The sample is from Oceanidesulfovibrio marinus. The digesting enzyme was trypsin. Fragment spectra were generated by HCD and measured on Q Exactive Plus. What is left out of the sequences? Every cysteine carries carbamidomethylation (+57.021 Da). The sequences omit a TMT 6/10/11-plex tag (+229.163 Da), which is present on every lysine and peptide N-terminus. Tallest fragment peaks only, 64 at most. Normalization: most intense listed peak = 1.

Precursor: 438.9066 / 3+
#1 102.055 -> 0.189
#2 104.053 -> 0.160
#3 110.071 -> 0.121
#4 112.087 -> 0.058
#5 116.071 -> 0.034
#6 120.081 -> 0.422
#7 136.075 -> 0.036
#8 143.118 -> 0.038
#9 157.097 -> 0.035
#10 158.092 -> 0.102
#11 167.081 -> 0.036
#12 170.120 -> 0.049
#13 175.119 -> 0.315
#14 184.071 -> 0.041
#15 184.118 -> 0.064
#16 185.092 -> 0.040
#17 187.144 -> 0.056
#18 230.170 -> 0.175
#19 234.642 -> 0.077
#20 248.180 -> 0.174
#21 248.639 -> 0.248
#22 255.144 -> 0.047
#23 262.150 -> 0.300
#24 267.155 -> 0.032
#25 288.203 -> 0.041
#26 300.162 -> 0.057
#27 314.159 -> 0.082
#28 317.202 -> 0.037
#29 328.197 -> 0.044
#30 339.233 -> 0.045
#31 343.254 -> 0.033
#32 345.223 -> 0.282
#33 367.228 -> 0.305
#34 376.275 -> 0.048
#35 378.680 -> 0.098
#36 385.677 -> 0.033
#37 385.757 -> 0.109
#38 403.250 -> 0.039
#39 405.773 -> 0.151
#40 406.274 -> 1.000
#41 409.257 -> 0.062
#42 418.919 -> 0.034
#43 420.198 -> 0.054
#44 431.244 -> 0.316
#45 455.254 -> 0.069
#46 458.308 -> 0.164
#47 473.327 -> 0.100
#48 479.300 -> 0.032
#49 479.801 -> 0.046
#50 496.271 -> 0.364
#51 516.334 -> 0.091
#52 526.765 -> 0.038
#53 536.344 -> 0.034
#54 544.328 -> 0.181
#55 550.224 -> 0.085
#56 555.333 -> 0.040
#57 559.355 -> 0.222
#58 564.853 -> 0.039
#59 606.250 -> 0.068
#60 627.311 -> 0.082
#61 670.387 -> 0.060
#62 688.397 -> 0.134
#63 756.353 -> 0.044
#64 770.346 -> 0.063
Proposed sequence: HEMETLGLR (high, 99%)
Mods: only the fixed ones
Chemical formula: C53[13C]4H96N15[15N]O17S
Calculated monoisotopic mass: 1313.6965 Da
Precursor error: +1.1 ppm
Matched intensity: 45%
Protein: 3'-5' exonuclease domain-containing protein 2 (DQK91_07355, A0A6P1ZJN1)
Residues: 137-145
Residues the ladder does not order: none
Interpreted peaks:
Imm-E 102.055
Imm-M 104.053
Imm-H 110.071
Imm-R-NH3 112.087
y1-NH3 158.092
y1 175.119
b1 2+ 184.118
cleaved tag 230.170
b2 2+ 248.639
y2 288.203
b3 2+ 314.159
y3-NH3 328.197
a1 339.233
y3 345.223
b1 367.228
b4 2+ 378.680
b5-H2O 2+ 420.198
y4 458.308
b2 496.271
y5 559.355
b3 627.311
y6-H2O 670.387
y6 688.397
b4 756.353